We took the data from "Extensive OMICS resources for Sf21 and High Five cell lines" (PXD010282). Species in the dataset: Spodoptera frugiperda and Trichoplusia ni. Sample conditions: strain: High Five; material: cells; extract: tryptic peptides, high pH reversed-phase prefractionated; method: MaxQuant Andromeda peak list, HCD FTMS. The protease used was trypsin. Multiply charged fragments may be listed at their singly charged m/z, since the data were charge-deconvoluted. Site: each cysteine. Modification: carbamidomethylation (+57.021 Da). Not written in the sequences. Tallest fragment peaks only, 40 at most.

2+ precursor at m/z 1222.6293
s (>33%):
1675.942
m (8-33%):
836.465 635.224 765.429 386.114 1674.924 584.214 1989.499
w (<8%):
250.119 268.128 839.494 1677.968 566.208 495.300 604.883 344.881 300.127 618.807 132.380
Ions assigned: {"y7+": 765.43, "y8+": 836.47, "b3+": 386.11, "b5+": 584.21, "b5-H2O+": 566.21}
Potential peptides:
1. [Gln->pyro-Glu]-QCNPTSVPLTDVTLVAPIHGVDK, tentative
Precursor neutral mass: 2443.244 Da